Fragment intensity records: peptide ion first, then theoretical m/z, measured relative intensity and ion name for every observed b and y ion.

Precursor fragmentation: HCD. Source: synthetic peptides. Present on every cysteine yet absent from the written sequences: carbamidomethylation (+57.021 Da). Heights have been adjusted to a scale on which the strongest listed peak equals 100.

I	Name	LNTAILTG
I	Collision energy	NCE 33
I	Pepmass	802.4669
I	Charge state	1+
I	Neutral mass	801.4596
mz,Abundance,Ion
177.087,8.0,y2
228.134,37.0,b2
290.171,6.0,y3
329.182,51.0,b3
400.219,100.0,b4
513.303,37.0,b5
626.387,7.0,b6
727.435,2.0,b7
END

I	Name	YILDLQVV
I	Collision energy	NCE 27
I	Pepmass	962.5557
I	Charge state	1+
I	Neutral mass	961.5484
mz,Abundance,Ion
118.086,5.0,y1
277.155,54.0,b2
345.213,15.0,y3
390.239,14.0,b3
458.297,6.0,y4
505.266,100.0,b4
573.324,9.0,y5
618.350,44.0,b5
686.408,4.0,y6
746.408,57.0,b6
845.477,41.0,b7
END

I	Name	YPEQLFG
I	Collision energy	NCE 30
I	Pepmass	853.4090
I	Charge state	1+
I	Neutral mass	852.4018
mz,Abundance,Ion
223.108,17.0,y2
261.123,41.0,b2
336.192,5.0,y3
390.166,45.0,b3
464.250,8.0,y4
518.225,100.0,b4
631.309,51.0,b5
690.346,22.0,y6
778.377,11.0,b6
END

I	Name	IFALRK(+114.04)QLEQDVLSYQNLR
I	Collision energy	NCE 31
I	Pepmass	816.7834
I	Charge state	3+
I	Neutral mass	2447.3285
mz,Abundance,Ion
175.119,8.0,y1
261.160,31.0,b2
288.203,3.0,y2
332.197,15.0,b3
402.246,6.0,y3
486.293,7.0,b7^2
530.305,12.0,y4
542.835,8.0,b8^2
601.382,9.0,b5
607.356,10.0,b9^2
618.323,2.0,y10^2
671.385,11.0,b10^2
693.368,27.0,y5
728.899,27.0,b11^2
778.433,15.0,b12^2
780.400,100.0,y6
834.975,5.0,b13^2
843.520,4.0,b6
878.491,4.0,b14^2
893.484,95.0,y7
971.578,17.0,b7
992.552,34.0,y8
1002.535,5.0,y15^2
1059.077,9.0,y16^2
1084.663,14.0,b8
1094.595,32.0,y17^2
1107.579,30.0,y9
1168.130,12.0,y18^2
1213.705,11.0,b9
1235.638,19.0,y10
1364.680,8.0,y11
END

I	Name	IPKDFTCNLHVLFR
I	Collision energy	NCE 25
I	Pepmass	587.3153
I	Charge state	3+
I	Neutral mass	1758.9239
mz,Abundance,Ion
211.144,14.3,b2
435.271,14.3,y3
534.340,28.6,y4
613.803,14.3,b10^2
653.840,28.6,y10^2
671.399,28.6,y5
711.353,85.7,y11^2
775.401,100.0,y12^2
823.927,71.4,y13^2
END